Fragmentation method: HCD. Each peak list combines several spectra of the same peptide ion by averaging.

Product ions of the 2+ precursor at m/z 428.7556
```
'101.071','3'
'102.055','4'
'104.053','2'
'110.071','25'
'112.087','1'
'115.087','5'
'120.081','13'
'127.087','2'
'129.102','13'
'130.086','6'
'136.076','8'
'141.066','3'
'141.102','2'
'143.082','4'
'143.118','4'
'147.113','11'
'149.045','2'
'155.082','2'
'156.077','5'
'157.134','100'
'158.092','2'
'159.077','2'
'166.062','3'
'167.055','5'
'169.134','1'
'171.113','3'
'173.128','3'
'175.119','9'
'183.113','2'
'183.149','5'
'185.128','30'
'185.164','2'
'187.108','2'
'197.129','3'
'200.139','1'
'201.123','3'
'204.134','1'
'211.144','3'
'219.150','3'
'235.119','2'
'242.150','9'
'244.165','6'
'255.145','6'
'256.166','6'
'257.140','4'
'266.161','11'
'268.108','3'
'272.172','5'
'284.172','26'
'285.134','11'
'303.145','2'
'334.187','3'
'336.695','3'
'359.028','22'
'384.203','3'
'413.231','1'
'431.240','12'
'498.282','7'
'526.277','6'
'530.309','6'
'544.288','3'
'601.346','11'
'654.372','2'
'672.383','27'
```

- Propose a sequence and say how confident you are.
  AIAAVFHK
Probability correct: 0.99

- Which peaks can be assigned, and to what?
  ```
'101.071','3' [n/a]
'102.055','4' [n/a]
'104.053','2' [n/a]
'110.071','25' [H immonium]
'112.087','1' [n/a]
'115.087','5' [internal AA-CO]
'120.081','13' [F immonium]
'127.087','2' [n/a]
'129.102','13' [y_1-H2O]
'130.086','6' [y_1-NH3]
'136.076','8' [n/a]
'141.066','3' [n/a]
'141.102','2' [n/a]
'143.082','4' [internal AA]
'143.118','4' [internal AV-CO]
'147.113','11' [y_1]
'149.045','2' [n/a]
'155.082','2' [n/a]
'156.077','5' [n/a]
'157.134','100' [a_2]
'158.092','2' [n/a]
'159.077','2' [n/a]
'166.062','3' [n/a]
'167.055','5' [n/a]
'169.134','1' [n/a]
'171.113','3' [internal AV]
'173.128','3' [n/a]
'175.119','9' [n/a]
'183.113','2' [n/a]
'183.149','5' [n/a]
'185.128','30' [b_2]
'185.164','2' [n/a]
'187.108','2' [n/a]
'197.129','3' [n/a]
'200.139','1' [n/a]
'201.123','3' [n/a]
'204.134','1' [n/a]
'211.144','3' [n/a]
'219.150','3' [n/a]
'235.119','2' [n/a]
'242.150','9' [internal AAV]
'244.165','6' [n/a]
'255.145','6' [n/a]
'256.166','6' [b_3]
'257.140','4' [internal FH-CO]
'266.161','11' [y_2-H2O]
'268.108','3' [n/a]
'272.172','5' [n/a]
'284.172','26' [y_2]
'285.134','11' [internal FH]
'303.145','2' [n/a]
'334.187','3' [n/a]
'336.695','3' [y_6^2+]
'359.028','22' [n/a]
'384.203','3' [internal VFH]
'413.231','1' [y_3-H2O]
'431.240','12' [y_3]
'498.282','7' [n/a]
'526.277','6' [n/a]
'530.309','6' [y_4]
'544.288','3' [n/a]
'601.346','11' [y_5]
'654.372','2' [n/a]
'672.383','27' [y_6]
```

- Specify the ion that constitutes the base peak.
  m/z 157.134 represents a_2, namely the first 2 residues (AI), charge 1+, minus CO.

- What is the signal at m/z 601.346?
  That's y_5 at m/z 601.346, in other words the last 5 residues (AVFHK), charge 1+.